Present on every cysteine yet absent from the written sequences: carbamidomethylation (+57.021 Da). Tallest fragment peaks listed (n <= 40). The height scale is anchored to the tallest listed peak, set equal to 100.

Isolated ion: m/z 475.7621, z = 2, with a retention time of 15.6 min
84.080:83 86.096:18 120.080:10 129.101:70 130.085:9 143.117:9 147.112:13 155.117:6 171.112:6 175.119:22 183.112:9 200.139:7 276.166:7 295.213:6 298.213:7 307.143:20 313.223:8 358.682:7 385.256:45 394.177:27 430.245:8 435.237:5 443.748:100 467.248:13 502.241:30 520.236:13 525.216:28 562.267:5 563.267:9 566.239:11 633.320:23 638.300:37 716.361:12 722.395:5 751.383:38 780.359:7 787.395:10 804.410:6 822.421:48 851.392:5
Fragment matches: y1 at 147.112, y2 at 307.143, y3 at 394.177, y4 at 525.216, y5 at 638.300, y6 at 751.383, y7 at 822.421, b2 at 200.139, b3 at 313.223, b7 at 804.410, y1-H2O at 129.101, y1-NH3 at 130.085, b2-NH3 at 183.112, b3-H2O at 295.213, p-NH3^2 at 467.248, int. AIL at 298.213, K-NH3 immonium at 84.080, L/I immonium at 86.096
Call: KAILMSCK - very strong
Mods: only the fixed ones | Monoisotopic mass: 949.5089 Da | Precursor mass error: +0.8 ppm | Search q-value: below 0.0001 | From protein: COPI associated protein, putative (TGME49_260500, A0A125YRL0) | Species: Toxoplasma gondii | Observed mass: 949.510 Da | Order not shown by the fragments: none

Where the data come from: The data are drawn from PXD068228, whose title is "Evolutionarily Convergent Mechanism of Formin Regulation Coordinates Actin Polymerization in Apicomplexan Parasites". The specimen is from Toxoplasma gondii ME49. The study asks how formin 1 (FRM1) in Toxoplasma gondii is positioned at the parasite apex and regulated during the switch from intracellular replication to motility. Proteins bound to beads, likely co-purifying with FRM1, were identified by mass spectrometry; this revealed a complex with a protein methyltransferase. The sample: strain: ME49; extract: in-gel tryptic digest. The peptides come from proteins digested with trypsin. The mass spectrometer was Orbitrap Eclipse.